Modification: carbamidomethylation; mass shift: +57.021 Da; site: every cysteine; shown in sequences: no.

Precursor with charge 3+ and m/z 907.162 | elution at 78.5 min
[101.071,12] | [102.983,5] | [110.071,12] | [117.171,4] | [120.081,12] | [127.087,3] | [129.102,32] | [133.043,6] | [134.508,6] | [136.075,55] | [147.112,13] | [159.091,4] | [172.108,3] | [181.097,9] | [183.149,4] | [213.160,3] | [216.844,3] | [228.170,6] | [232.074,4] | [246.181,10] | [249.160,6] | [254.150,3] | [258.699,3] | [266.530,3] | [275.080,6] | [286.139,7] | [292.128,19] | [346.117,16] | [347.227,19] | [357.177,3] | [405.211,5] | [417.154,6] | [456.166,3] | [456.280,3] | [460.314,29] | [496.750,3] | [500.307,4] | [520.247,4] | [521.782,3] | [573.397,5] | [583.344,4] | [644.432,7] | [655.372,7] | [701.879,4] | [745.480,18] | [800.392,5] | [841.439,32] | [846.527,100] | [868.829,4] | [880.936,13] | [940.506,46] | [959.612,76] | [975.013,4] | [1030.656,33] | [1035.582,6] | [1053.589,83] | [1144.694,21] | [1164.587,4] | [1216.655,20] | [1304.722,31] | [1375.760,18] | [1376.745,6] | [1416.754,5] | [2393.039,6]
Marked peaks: 147.112 y1, 246.181 y2, 347.227 y3, 460.314 y4, 573.397 y5, 644.432 y6, 745.480 y7, 846.527 y8, 959.612 y9, 1030.656 y10, 1144.694 y11, 1304.722 y12, 1375.760 y13, 228.170 b2, 456.280 b4, 655.372 b6, 841.439 b8, 940.506 b9, 1053.589 b10, 1216.655 b11, 880.936 b16 2+, 129.102 y1-H2O, 1035.582 b10-H2O, 213.160 int. VL, 232.074 int. AC, 275.080 int. CN, 286.139 int. GEV, 292.128 int. YQ, 346.117 int. ACN, 357.177 int. LDQ, 405.211 int. LYQ, 417.154 int. ACNA, 101.071 imm. Q, 133.043 imm. C(cam), 136.075 imm. Y
Potential peptides:
1) VKLDQAGEVLYQACNAITTAILTVK (secure)
Explained intensity: 85%
Cleavages seen: 20 of 24
Source protein: Titin (Ttn, A2ASS6)
Residues: 13247-13271
Species: Mus musculus
Order not shown by the fragments: V1-K2, L3-D4, Q5-A6, G7-E8

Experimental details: The sample comes from Mus musculus. Conditions of this sample: genotype: PABPN1 knockdown (shRNA); extract: acetyl-lysine peptide enrichment. Enzyme: trypsin. Source instrument: Q Exactive.